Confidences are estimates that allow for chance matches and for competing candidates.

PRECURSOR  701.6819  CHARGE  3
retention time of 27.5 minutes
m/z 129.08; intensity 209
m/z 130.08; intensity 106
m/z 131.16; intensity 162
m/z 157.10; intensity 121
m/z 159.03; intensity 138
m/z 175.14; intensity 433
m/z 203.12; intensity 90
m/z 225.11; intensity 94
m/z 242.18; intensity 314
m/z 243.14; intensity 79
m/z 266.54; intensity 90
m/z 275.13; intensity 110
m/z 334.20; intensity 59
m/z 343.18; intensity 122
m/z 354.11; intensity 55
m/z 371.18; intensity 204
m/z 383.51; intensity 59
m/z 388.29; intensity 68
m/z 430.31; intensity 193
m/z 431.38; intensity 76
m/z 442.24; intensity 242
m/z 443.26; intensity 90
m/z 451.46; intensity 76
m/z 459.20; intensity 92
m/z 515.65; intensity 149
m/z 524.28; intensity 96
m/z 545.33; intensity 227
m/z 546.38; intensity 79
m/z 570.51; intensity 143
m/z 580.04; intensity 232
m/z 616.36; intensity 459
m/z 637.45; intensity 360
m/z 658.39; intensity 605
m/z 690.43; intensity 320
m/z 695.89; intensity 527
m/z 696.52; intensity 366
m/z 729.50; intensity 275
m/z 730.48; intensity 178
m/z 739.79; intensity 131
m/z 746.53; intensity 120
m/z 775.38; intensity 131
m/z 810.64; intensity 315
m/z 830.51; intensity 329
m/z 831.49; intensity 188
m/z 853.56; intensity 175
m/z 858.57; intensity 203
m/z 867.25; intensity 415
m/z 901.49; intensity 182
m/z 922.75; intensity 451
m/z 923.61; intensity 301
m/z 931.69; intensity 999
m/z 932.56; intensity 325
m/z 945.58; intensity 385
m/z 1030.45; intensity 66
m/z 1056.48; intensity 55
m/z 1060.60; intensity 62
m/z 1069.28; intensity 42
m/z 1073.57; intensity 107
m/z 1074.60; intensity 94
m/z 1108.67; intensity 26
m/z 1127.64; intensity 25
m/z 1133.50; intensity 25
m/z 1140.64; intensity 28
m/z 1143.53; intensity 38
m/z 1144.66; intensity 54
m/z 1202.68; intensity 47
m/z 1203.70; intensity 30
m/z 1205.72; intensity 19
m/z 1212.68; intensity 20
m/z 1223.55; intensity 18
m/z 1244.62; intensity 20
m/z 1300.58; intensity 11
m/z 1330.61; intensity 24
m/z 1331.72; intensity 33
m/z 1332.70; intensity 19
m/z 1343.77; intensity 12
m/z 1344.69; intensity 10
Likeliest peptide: RGEVKDSEEQDTLADALAR
Confidence: near certain, 99%
Elemental formula: C85H143N27O35
Theoretical neutral mass: 2102.0240 Da
Intensity explained: 42%
Cleavages seen: 13 of 18
Neutral mass: 2102.024 Da
Peak annotations: 175.14 y1 +R | 430.31 y4 +ALA | 545.33 y5 +D | 616.36 y6 +A | 729.50 y7 +L | 830.51 y8 +T | 1073.57 y10 +QD | 1202.68 y11 +E | 1331.72 y12 +E | 343.18 b3 +RGE | 442.24 b4 +V | 570.51 b5 +K | 901.49 b8 +DSE | 451.46 b8++ | 1030.45 b9 +E | 515.65 b9++ | 580.04 b10++ +Q | 637.45 b11++ +D | 459.20 b12+++ +T | 157.10 y1-H2O | 1056.48 y10-NH3 | 1140.64 b10-H2O | 129.08 a1 | 945.58 y17++ or y9 | 695.89 precursor-H2O+++ | 431.38 y4 M+1 | 443.26 b4 M+1 | 546.38 y5 M+1 | 1203.70 y11 M+1 | 1332.70 y12 M+1

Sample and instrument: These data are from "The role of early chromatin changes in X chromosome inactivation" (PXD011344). The specimen is from Mus musculus. Experimental condition: strain: TX1072 female embryonic stem cell line or derived clone; material: embryonic stem cell nuclear extract; extract: anti-FLAG immunoprecipitation, on-bead digest. The proteins underwent trypsin digestion. Setup: Orbitrap Fusion, HCD. Fragment m/z values are accurate only to about 0.5.